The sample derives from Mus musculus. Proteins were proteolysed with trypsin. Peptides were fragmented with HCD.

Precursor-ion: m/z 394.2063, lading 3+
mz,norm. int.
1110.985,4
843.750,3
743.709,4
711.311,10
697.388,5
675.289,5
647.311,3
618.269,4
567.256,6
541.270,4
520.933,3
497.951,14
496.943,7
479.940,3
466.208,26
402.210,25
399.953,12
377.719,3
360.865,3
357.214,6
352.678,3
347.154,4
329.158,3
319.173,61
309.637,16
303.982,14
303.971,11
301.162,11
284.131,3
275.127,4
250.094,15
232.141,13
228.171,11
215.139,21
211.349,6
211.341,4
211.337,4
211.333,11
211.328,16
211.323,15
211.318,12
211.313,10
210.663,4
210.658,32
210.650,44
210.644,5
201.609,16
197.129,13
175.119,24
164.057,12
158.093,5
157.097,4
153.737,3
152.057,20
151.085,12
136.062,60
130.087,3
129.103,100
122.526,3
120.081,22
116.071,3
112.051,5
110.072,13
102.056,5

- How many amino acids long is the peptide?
  Its length is 11 residues.

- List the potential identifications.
    VKEIGSTM[+15.9949]SGR: very high, 99%

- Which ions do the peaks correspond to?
  - y3, 319.173
- y4, 466.208
- y4-CH4SO, 402.210
- y1, 175.119
- y2, 232.141
- y3-H2O^2+, 151.085
- b2, 228.171
- y3-H2O, 301.162
- y7, 711.311
- y5, 567.256
- b3, 357.214
- y1-NH3, 158.093
- imm E, 102.056
- b7-H2O, 697.388
- y5-H2O^2+, 275.127
- y10^2+, 541.270
- y7-H2O^2+, 347.154
- y7-CH4SO, 647.311
- y5^2+, 284.131

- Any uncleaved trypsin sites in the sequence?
  1, namely after K2.

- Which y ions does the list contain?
  y1, y2, y3, y4, y5, y7 and y10.

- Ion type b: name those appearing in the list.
  b2 and b3.